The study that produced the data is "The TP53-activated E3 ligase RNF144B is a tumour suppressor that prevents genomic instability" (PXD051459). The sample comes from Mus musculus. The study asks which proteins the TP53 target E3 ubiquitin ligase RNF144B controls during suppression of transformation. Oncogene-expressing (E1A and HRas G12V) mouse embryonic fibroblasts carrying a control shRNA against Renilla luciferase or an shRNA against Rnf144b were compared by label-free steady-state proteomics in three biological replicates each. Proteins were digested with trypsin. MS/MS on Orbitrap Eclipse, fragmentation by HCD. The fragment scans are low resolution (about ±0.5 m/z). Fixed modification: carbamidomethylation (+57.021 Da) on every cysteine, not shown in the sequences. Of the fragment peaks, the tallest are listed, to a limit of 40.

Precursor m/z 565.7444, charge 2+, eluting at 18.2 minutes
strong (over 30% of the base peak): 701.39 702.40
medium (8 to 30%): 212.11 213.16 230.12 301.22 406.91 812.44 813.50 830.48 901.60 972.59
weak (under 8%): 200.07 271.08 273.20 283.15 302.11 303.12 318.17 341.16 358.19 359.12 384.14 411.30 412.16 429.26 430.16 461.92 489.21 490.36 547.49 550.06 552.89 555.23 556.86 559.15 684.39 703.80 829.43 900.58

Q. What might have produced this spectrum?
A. QTAQDPCVPD (90%)

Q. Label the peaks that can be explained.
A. 702.40 y6 | 830.48 y7 +Q | 901.60 y8 +A | 230.12 b2 +QT | 301.22 b3 +A | 429.26 b4 +Q | 900.58 b8 | 684.39 y6-H2O | 812.44 y7-H2O | 813.50 y7-NH3 | 212.11 b2-H2O | 283.15 b3-H2O | 411.30 b4-H2O | 412.16 b4-NH3 | 273.20 a3 | 556.86 precursor-H2O^2+

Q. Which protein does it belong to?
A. RNA cytosine C(5)-methyltransferase NSUN2 (Nsun2, Q1HFZ0), residues 734 to 743.

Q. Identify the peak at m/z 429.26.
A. The identity of the m/z 429.26 peak is b4: the first 4 residues (QTAQ), charge 1+.

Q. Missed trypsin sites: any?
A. Missed sites: 0.